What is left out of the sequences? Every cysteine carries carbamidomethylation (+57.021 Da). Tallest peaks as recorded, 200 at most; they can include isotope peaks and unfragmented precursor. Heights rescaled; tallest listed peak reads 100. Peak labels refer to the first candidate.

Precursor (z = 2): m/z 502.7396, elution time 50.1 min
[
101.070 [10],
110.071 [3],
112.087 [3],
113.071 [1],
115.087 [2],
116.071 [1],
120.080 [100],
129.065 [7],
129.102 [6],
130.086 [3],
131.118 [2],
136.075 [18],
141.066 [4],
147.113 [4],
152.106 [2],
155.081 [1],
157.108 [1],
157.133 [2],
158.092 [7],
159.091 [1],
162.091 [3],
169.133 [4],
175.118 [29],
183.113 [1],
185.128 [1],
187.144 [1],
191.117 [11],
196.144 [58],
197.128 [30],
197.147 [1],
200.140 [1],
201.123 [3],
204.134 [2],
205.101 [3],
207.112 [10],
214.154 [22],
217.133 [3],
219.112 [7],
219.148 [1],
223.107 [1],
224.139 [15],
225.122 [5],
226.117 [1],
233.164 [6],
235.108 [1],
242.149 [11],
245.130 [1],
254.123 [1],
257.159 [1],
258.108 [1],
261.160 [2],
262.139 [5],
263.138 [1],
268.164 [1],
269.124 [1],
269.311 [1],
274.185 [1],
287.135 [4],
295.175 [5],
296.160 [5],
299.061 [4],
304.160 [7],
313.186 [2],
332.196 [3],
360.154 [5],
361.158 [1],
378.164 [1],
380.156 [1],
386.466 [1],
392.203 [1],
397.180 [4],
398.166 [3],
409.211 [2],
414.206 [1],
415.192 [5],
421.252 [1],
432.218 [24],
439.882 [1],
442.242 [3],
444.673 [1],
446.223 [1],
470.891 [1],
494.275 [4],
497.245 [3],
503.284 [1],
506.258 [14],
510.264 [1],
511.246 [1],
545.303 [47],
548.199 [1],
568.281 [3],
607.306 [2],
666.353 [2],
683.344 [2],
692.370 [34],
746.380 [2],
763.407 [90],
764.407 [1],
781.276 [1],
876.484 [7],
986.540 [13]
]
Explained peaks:
| m/z | ion |
|---|---|
| 147.113 | y1+ |
| 262.139 | y2+ |
| 409.211 | y3+ |
| 506.258 | y4+ |
| 607.306 | y5+ |
| 304.160 | y5++ |
| 235.108 | b2+ |
| 398.166 | b3+ |
| 129.102 | y1-H2O+ |
| 130.086 | y1-NH3+ |
| 380.156 | b3-H2O+ |
| 207.112 | a2+ |
| 360.154 | internal PFD |
| 120.080 | immonium F |
| 136.075 | immonium Y |
| 361.158 | internal PFD M+1 |
Peptide: FSYTPFDK, 99%
Mods: none
Molecular formula: C49H65N9O14
Monoisotopic mass: 1003.4651 Da
Intensity explained: 24%
Cleavages seen: 6 of 7
Source protein: Uncharacterized protein (HMPREF9195_02367, A0AA87TDX0)
Position in protein: 87-94
Precursor neutral mass: 1003.465 Da
Order not shown by the fragments: F1-S2
Likely co-fragmented peptide: QLAFLQER (2+, m/z 502.78): y1+ 175.118, b2+ 242.149, b3+ 313.186, y3+ 432.218, y4+ 545.303, y5+ 692.370, y6+ 763.407

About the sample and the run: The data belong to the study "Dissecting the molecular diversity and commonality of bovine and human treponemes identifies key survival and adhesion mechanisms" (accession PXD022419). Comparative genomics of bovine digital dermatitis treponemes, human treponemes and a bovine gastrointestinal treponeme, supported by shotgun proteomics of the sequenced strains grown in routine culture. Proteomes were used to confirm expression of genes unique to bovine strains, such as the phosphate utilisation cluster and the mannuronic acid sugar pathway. Sample conditions: material: cell pellet. Enzymatic digestion was performed using trypsin. Data were collected on Q Exactive.